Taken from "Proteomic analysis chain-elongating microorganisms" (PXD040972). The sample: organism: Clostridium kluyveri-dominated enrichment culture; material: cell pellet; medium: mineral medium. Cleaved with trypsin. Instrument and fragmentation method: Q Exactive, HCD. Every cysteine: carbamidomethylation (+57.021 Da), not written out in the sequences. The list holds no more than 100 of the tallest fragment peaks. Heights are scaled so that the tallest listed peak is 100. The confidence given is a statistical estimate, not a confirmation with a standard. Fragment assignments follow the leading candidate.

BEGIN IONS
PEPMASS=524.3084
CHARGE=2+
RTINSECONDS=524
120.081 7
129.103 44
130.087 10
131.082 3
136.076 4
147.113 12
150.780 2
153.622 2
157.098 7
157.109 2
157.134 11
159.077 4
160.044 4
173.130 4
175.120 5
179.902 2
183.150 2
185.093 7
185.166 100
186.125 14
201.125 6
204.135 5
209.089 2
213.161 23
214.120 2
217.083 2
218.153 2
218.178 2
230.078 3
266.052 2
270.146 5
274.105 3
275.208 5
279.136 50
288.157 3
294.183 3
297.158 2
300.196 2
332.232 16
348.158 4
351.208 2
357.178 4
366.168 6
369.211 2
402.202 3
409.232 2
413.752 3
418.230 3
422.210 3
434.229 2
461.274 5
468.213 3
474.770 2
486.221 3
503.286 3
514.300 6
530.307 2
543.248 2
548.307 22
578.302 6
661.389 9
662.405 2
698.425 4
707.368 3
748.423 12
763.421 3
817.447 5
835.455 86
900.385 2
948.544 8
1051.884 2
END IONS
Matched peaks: 147.113 (y1), 275.208 (y2), 332.232 (y3), 461.274 (y4), 548.307 (y5), 661.389 (y6), 748.423 (y7), 835.455 (y8), 418.230 (y8²⁺), 948.544 (y9), 474.770 (y9²⁺), 213.161 (b2), 300.196 (b3), 129.103 (y1-H2O), 130.087 (y1-NH3), 817.447 (y8-H2O), 409.232 (y8-H2O²⁺), 369.211 (b4-H2O), 185.166 (a2), 173.130 (internal IS-CO), 186.125 (internal GK), 201.125 (internal IS), 217.083 (internal SE), 270.146 (internal ISS-H2O), 274.105 (internal SEG), 288.157 (internal ISS), 402.202 (internal SEGK)
Hits:
#1 VISSISEGKK - high, 99%
Formula: C45H82N12O16
Error: +4.8 ppm
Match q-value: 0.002
Neutral mass: 1046.602 Da
Cleavage: one end was not made by the enzyme